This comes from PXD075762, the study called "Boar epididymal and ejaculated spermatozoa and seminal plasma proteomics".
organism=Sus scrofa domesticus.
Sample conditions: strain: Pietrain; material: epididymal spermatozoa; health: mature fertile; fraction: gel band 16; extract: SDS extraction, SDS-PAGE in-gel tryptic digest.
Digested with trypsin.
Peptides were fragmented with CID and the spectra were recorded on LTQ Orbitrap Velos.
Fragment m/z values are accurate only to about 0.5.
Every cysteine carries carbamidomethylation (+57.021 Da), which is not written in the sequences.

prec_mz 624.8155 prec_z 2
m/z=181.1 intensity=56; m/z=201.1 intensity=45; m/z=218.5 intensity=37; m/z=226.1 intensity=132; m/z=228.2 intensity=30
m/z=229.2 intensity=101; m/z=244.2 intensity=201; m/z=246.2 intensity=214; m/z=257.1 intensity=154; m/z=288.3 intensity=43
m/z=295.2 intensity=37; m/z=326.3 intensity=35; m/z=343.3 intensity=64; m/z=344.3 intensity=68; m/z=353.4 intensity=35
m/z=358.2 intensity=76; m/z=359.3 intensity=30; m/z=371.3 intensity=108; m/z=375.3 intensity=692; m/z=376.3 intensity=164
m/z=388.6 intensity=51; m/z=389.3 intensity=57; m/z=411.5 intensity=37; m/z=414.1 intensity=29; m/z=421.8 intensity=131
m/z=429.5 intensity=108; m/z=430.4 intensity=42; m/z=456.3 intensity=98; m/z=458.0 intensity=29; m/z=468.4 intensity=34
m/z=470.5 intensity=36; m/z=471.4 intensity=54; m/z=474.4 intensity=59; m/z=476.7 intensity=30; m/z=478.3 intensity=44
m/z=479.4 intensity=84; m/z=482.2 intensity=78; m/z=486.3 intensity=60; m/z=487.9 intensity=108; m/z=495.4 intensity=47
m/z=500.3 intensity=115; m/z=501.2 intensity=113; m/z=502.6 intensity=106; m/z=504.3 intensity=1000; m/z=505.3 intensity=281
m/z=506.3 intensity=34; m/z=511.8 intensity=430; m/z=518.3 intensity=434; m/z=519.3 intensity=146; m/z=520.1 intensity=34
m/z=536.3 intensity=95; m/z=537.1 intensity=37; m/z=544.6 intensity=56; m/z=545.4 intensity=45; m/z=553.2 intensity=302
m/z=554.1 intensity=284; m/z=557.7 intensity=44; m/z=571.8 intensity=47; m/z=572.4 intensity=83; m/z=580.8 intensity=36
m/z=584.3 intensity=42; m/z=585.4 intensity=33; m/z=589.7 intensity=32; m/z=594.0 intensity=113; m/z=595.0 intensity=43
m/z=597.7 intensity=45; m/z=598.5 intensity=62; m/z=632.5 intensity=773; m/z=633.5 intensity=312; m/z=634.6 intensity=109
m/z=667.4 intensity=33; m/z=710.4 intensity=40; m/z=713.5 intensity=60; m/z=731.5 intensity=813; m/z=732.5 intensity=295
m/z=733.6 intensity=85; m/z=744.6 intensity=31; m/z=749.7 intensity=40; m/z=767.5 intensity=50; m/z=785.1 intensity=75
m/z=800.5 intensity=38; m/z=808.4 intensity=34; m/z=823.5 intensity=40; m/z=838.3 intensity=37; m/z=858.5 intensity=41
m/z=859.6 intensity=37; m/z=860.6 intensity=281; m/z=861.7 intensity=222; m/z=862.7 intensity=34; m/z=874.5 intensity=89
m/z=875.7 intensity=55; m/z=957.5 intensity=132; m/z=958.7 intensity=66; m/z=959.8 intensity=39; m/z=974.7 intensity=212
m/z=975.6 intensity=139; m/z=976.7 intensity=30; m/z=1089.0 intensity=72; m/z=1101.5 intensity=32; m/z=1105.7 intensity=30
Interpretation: (ac)-TMNEVKESLR - very high
PTMs: acetylation on the N-terminus | Molecular formula: C51H89N15O19S | Precursor error: -1.2 ppm | Intensity explained: 59% | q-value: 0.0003 | Precursor neutral mass: 1247.616 Da | Residues the ladder does not order: L9-R10
Interpreted peaks: b2-18 at 257.1, y2 at 288.3, b3-18 at 371.3, y3 at 375.3, y3+i at 376.3, b3 at 389.3, y7-18(2+) at 421.8, y4-18 at 486.3, y8(2+) at 487.9, b4-18 at 500.3, y4 at 504.3, y4+i at 505.3, b4 at 518.3, b4+i at 519.3, y9(2+) at 553.2, y5 at 632.5, y5+i at 633.5, y6-18 at 713.5, y6 at 731.5, y6+i at 732.5, y7 at 860.6, b7 at 874.5, b7+i at 875.7, y8-17 at 957.5, y8-17+i at 958.7, y8 at 974.7, y8+i at 975.6, y9 at 1105.7